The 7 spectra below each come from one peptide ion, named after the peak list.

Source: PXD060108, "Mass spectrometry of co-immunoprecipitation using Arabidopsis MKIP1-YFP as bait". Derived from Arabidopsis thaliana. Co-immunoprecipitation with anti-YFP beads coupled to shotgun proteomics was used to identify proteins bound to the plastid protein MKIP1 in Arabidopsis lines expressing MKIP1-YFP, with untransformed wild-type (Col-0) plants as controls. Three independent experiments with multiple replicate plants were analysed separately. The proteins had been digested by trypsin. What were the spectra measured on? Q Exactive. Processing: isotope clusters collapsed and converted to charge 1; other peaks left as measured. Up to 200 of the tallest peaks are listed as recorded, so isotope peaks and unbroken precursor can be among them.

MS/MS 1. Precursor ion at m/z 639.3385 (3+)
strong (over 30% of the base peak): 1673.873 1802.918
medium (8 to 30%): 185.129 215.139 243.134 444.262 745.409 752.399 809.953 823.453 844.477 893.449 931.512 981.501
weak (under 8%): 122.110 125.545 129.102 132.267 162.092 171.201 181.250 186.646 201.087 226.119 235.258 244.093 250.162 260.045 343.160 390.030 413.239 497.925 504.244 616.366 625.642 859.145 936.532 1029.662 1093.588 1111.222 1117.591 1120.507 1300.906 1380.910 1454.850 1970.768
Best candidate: IEALDKEWSVENILEK (fairly high, 90%)
Matched intensity: 57%
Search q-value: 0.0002
Observed mass: 1914.994 Da
Peak assignments: y5 616.366, y6 745.409, y7 844.477, y8 931.512, y9 1117.591, y14 1673.873, y15 1802.918, b2 243.134, y1-H2O 129.102, y15-NH3²⁺ 893.449, a2 215.139, int. AL 185.129, int. EA 201.087, int. EN 244.093, int. VEN 343.160

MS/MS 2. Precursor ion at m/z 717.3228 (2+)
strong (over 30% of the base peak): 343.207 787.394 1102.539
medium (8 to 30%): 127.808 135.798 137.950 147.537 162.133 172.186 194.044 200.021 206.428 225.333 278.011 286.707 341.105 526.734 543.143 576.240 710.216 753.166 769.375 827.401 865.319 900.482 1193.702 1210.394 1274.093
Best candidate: DSESDLSELDAPR (fairly high, 90%)
Matched intensity: 34%
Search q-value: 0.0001
Observed mass: 1432.631 Da
Peak assignments: y3 343.207, y7 787.394, y8 900.482, y10 1102.539, y7-H2O 769.375

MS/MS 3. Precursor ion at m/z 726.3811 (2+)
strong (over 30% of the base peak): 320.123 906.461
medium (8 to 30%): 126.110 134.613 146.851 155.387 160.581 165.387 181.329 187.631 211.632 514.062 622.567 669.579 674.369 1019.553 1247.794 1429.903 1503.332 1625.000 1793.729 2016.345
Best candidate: DFGLISVPDVSFR (fairly high, 90%)
Matched intensity: 33%
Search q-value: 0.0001
Observed mass: 1450.748 Da
Peak assignments: y8 906.461, y9 1019.553, b3 320.123

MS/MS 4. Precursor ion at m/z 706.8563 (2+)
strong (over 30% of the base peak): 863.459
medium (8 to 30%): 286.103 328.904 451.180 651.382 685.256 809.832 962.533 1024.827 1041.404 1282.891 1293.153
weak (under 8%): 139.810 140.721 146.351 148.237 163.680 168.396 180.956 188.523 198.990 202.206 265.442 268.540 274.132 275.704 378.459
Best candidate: SDTFVPDLSLYR (fairly high, 90%)
Matched intensity: 47%
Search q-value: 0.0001
Observed mass: 1411.698 Da
Peak assignments: y5 651.382, y7 863.459, y8 962.533, b4 451.180, b3-H2O 286.103

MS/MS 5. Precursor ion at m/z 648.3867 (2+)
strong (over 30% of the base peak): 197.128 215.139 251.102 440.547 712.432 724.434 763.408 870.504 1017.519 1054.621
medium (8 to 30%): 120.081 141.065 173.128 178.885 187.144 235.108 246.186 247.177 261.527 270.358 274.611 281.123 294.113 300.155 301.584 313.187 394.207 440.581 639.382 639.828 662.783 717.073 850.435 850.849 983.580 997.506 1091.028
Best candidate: QLALSAGLGPQLK (fairly high, 90%)
Matched intensity: 16%
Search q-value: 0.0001
Observed mass: 1294.759 Da
Peak assignments: y7 712.432, y9 870.504, y10 983.580, y11 1054.621, b3 313.187, precursor-H2O²⁺ 639.382

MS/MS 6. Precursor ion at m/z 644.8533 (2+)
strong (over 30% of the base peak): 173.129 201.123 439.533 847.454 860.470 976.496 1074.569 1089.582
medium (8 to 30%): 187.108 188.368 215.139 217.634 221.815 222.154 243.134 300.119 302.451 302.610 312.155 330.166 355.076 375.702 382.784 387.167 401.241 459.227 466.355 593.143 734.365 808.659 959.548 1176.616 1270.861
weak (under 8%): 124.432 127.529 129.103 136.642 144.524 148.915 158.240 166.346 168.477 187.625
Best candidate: LTDVGELSDIVK (fairly high, 90%)
Matched intensity: 29%
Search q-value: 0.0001
Observed mass: 1287.692 Da
Peak assignments: y8 860.470, y9 959.548, y10 1074.569, b2 215.139, b3 330.166, y1-H2O 129.103, b3-H2O 312.155

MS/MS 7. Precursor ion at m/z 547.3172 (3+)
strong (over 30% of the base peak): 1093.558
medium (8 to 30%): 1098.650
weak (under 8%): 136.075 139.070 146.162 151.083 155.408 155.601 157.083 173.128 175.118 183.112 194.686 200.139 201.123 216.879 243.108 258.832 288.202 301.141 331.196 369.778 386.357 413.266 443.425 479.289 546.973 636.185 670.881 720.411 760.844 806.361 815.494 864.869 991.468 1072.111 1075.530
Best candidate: VTVNGAPSVGISVKPSK (fairly high, 90%)
Matched intensity: 22%
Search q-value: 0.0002
Observed mass: 1638.930 Da
Peak assignments: y3 331.196, y8 815.494, y11 1098.650, y14²⁺ 670.881, y15²⁺ 720.411, b2 201.123, b2-H2O 183.112, a2 173.128, int. NGA 243.108